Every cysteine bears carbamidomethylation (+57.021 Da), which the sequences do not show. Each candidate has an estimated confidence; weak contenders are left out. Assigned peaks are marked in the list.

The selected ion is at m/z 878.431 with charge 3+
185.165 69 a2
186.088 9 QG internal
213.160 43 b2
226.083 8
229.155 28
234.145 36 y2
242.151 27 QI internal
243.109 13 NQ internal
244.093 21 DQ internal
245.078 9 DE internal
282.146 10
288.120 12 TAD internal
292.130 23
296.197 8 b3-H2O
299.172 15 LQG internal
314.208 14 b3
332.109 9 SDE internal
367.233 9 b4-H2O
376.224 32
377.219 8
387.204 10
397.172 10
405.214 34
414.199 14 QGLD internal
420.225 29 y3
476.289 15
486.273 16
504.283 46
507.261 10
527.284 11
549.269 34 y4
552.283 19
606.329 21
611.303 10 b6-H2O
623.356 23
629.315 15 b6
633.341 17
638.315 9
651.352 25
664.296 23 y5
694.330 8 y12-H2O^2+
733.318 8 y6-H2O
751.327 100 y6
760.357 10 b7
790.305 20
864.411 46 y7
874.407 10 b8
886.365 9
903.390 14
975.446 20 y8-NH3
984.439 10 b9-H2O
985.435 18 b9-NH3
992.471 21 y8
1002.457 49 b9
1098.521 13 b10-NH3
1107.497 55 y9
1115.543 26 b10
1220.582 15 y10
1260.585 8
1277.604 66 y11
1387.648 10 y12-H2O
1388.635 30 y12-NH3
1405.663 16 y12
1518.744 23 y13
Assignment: LVTADEMNQILQGLDQISDEWSK, 0.99
Molecular formula: C113H181N29O41S | Cleavages seen: 18 of 22 | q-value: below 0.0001 | Order not fixed by the main ion series: L1-V2, A4-E6, S22-K23

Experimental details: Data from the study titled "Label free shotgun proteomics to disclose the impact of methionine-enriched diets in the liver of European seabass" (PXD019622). Sample species: Dicentrarchus labrax. European seabass juveniles were fed plant-based diets with four dietary methionine levels (0.77%, 1%, 1.36% and 1.66% w/w; 1% is the reference diet) for 85 days in triplicate tanks. Liver proteomes of three fish per tank (nine per diet) were compared by label-free shotgun proteomics to assess the hepatic response to methionine supplementation. Recorded for this sample: material: liver; time: 85 days of feeding. The enzyme used for digestion was trypsin. These spectra were measured on Q Exactive.